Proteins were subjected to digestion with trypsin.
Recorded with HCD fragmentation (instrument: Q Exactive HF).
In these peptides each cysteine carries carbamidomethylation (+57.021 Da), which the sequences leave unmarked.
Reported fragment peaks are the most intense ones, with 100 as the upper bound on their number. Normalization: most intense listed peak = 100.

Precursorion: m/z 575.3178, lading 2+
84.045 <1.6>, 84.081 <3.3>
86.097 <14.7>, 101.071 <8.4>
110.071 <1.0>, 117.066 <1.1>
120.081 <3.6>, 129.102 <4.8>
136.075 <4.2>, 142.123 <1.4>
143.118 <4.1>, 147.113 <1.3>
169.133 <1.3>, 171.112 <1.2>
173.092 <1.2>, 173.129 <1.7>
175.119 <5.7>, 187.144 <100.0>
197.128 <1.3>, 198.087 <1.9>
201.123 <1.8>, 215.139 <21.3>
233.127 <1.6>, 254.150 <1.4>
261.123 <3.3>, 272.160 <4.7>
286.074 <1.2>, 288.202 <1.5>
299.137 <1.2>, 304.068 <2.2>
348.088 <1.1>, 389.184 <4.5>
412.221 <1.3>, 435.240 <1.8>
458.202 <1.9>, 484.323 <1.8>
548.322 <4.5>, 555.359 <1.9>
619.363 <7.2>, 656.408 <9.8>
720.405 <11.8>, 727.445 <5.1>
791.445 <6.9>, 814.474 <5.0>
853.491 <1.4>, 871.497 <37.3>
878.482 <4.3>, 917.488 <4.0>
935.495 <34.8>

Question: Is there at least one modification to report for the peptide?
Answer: Yes. Present: oxidation on M9.

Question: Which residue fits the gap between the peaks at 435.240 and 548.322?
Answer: Spacing 113.082 -> leucine or isoleucine (L/I), residue mass 113.084.

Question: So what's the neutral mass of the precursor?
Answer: Taking the proton mass 1.00728 off the m/z and then multiplying by 2 gives 1148.621 Da.

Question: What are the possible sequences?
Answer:
- TLGSATALM(+15.99)IR, probability 0.99

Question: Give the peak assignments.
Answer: {"y1 +R": 175.119, "y2 +I": 288.202, "y3 +M(+15.99)": 435.240, "y4 +L": 548.322, "y5 +A": 619.363, "y6 +T": 720.405, "y7 +A": 791.445, "y8 +S": 878.482, "y9 +G": 935.495, "b2 +TL": 215.139, "b3 +G": 272.160, "y4-CH4SO": 484.323, "y5-CH4SO": 555.359, "y6-CH4SO": 656.408, "y7-CH4SO": 727.445, "y8-CH4SO": 814.474, "y9-CH4SO": 871.497, "y9-H2O": 917.488, "b2-H2O": 197.128, "b3-H2O": 254.150, "b5-H2O": 412.221, "a2": 187.144, "int LG-CO": 143.118, "int LG": 171.112, "int AT": 173.092, "L/I immonium": 86.097}

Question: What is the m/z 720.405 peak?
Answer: At m/z 720.405: y6, corresponding to the last 6 residues (TALMIR), charge 1+.

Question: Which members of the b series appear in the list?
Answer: b2 and b3.

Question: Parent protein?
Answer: Small ribosomal subunit protein uS2m (MRPS2, Q9Y399), residues 40 to 50.